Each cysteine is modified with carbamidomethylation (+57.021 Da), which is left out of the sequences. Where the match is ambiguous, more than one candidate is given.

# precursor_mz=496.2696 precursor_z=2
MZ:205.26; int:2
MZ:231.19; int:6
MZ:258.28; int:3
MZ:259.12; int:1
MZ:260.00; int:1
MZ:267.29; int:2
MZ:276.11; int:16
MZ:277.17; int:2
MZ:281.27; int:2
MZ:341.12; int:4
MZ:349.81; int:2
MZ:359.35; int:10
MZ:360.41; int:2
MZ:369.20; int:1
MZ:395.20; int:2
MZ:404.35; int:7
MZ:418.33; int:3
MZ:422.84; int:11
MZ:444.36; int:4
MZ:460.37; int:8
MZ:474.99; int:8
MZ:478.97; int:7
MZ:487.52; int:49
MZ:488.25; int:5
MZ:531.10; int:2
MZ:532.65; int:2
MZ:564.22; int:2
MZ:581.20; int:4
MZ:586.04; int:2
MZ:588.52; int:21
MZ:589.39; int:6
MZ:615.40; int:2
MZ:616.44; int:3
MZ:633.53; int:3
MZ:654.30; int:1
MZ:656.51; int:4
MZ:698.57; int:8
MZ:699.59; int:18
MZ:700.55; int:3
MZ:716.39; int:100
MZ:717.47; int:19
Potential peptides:
- FKQQTPSR (0.99)
Modified residues: none
Chemical formula: C43H70N14O13
Mass error: -0.0 ppm
Explained intensity: 81%
Bond coverage: 5 of 7
Protein's organism: Homo sapiens
Neutral mass: 990.525 Da
Residues whose order the peaks leave open: P6-R8
Peak labels: 359.35 y(3), 460.37 y(4), 588.52 y(5), 716.39 y(6), 422.84 y(7)²⁺, 276.11 b(2), 404.35 b(3), 633.53 b(5), 698.57 y(6)-H2O, 699.59 y(6)-NH3, 258.28 b(2)-H2O, 615.40 b(5)-H2O, 616.44 b(5)-NH3, 487.52 precursor-H2O²⁺, 360.41 y(3) iso1, 589.39 y(5) iso1, 700.55 y(6)-NH3 iso1, 717.47 y(6) iso1

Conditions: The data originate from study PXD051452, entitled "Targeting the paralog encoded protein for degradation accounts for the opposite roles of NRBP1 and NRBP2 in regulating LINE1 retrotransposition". Sample origin: Homo sapiens. Recorded for this sample: strain: MCF-7; material: cells; extract: immunoprecipitate, in-gel trypsin digest. The digesting enzyme was trypsin. The fragment scans are low resolution (about ±0.5 m/z).